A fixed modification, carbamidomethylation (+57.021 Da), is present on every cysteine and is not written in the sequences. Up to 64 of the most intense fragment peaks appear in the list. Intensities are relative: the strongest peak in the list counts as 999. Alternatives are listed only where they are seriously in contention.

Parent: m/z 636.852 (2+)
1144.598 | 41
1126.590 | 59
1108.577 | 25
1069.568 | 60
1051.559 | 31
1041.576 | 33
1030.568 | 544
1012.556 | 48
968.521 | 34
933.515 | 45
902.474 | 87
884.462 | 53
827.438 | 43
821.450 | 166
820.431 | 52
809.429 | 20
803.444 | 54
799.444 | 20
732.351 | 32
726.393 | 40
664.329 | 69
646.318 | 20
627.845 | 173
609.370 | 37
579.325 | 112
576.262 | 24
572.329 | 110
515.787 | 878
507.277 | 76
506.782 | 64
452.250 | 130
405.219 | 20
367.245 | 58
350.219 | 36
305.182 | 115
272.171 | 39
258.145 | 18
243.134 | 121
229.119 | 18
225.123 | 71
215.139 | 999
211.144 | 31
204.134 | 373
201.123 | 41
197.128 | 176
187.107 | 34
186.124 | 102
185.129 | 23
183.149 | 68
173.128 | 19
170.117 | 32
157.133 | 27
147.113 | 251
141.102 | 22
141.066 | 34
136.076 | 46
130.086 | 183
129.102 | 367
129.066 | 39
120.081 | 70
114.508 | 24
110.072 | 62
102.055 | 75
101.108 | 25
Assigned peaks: [(215.139, "a2"), (515.787, "y9++"), (1030.568, "y9"), (204.134, "y2"), (129.102, "y1-H2O"), (147.113, "y1"), (130.086, "y1-NH3"), (627.845, "precursor-H2O++"), (821.450, "b7"), (452.250, "y4"), (243.134, "b2"), (305.182, "y3"), (579.325, "internal PIRPD"), (572.329, "y10++"), (186.124, "y2-H2O"), (507.277, "y9-NH3++"), (102.055, "a1"), (225.123, "b2-H2O"), (120.081, "imm. F"), (664.329, "y6"), (183.149, "internal LP-CO"), (506.782, "y9-H2O++"), (1069.568, "b9"), (1126.590, "b10"), (367.245, "internal PIR"), (803.444, "b7-H2O"), (820.431, "y7"), (1012.556, "y9-H2O"), (933.515, "y8"), (726.393, "internal PIRPDF"), (609.370, "b5"), (968.521, "b8"), (187.107, "y2-NH3"), (1041.576, "a9"), (211.144, "internal LP"), (1051.559, "b9-H2O"), (101.108, "imm. K"), (1108.577, "b10-H2O"), (646.318, "y6-H2O")]
Rank 1: ELPIRPDFTGK, probability 99%
Mods: none
Formula: C58H93N15O17
Theoretical neutral mass: 1271.6874 Da
Explained intensity: 85%
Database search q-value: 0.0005
Protein: Bifunctional protein PyrR (pyrR, B5YA16)
Measured neutral mass: 1271.689 Da
Residues the ladder does not order: P6-D7

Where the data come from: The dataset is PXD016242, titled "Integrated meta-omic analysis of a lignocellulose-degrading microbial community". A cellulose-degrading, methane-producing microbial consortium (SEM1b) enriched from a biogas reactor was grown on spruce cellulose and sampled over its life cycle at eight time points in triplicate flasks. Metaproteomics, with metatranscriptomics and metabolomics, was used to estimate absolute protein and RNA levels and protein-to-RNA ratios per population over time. Sample details: organism: SEM1b microbial consortium (Ruminiclostridium thermocellum, Coprothermobacter proteolyticus, Methanothermobacter thermautotrophicus and others); material: cells from culture; medium: spruce cellulose medium; time: 13 h. Digestion of the proteins employed trypsin. Acquired on Q Exactive with HCD.